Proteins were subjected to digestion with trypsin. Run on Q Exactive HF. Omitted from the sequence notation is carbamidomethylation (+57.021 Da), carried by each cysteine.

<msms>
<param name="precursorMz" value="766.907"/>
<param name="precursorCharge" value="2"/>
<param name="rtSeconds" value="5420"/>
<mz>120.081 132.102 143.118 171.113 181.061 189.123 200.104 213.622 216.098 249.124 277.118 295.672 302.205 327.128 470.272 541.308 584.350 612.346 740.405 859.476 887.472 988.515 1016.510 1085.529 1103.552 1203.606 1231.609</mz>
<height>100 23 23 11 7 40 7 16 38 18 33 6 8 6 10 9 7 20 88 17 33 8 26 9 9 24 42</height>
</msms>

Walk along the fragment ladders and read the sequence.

The precursor sits at m/z 766.907 with charge 2+, so the neutral mass is 1531.799 Da.

Here is the y series, read from the C-terminus and starting from water plus a proton (19.018):
y1 132.102: +113.084 = L/I
y2 189.123: +57.021 = G
y3 302.205: +113.082 = L/I
From the last y ion to the intact peptide (MH+): 1230.60 = unidentified residues

Stepping through the b ions from the N-terminus, beginning from a proton (1.007):
b? 470.272: +469.265 = unidentified residues
b? 541.308: +71.036 = A
b? 612.346: +71.038 = A
b? 740.405: +128.059 = Q
b? 887.472: +147.067 = F
b? 1016.510: +129.038 = E
b? 1103.552: +87.042 = S
b? 1231.609: +128.057 = Q
(MH+ - H2O) less the final b ion: 283.19 = unidentified residues

What the steps support is {469.265}AAQFESQLGL; they leave the rest open. Mass does not tell L from I, so L stands for either.

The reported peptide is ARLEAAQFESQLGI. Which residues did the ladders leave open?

ARLE accounts for the 469.265 gap (calc. 469.265).
Calculated mass 1531.799 Da; observed 1531.799 Da.

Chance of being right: 99%
Assigned peaks:
120.081 → immonium F
740.405 → b7
1231.609 → b11
189.123 → y2
216.098 → int. SQ
277.118 → int. FE
887.472 → b8
1016.510 → b9
1203.606 → a11
132.102 → y1
612.346 → b6
249.124 → int. FE-CO
859.476 → a8
171.113 → y2-H2O
470.272 → b4
541.308 → b5
1103.552 → b10
1085.529 → b10-H2O
988.515 → a9
302.205 → y3
200.104 → int. AQ
584.350 → a6